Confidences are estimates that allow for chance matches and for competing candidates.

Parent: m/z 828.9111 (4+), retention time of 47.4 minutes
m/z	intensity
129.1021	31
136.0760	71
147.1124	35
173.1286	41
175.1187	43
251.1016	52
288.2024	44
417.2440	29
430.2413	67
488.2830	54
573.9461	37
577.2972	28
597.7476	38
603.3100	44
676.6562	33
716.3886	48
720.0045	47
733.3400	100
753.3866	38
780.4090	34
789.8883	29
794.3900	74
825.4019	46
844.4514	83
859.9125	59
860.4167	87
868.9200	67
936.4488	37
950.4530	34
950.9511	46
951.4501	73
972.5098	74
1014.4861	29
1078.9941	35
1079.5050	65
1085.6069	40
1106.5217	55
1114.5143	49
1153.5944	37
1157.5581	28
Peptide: QRSELEDRHQADIASYQEAIQQLDAELR (prob. 99%)
Modifications: none | Calculated monoisotopic mass: 3311.6131 Da | Matched intensity: 68% | Bond coverage: 17 of 27 | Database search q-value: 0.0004 | Protein's organism: Homo sapiens
Fragment matches: Y immonium = 136.0760 | y_1 = 175.1187 | internal SY = 251.1016 | y_2 = 288.2024 | y_3 = 417.2440 | y_4 = 488.2830 | y_5 = 603.3100 | b_17 3+ = 676.6562 | y_6 = 716.3886 | b_12 2+ = 733.3400 | b_13 2+ = 789.8883 | b_14 2+ = 825.4019 | y_7 = 844.4514 | b_15-H2O 2+ = 859.9125 | b_15-NH3 2+ = 860.4167 | b_15 2+ = 868.9200 | b_16 2+ = 950.4530 | b_16 2+ isotope = 950.9511 | b_16 2+ 2nd isotope = 951.4501 | y_8 = 972.5098 | b_8 = 1014.4861 | b_18 2+ = 1078.9941 | b_18 2+ isotope = 1079.5050 | y_9 = 1085.6069 | b_19 2+ = 1114.5143

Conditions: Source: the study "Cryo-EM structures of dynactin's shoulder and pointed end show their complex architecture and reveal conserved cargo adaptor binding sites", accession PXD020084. Taxon: Homo sapiens. Conditions of this sample: run type: fraction series; material: purified dynactin complex from brain; treatment: BS3 crosslinking; dose: 1.5 mM BS3; time: 2 hours crosslinking at 4 °C; extract: peptide size exclusion crosslink enrichment; fraction: SEC fraction 10. enzyme=trypsin. Acquired on Orbitrap Fusion Lumos.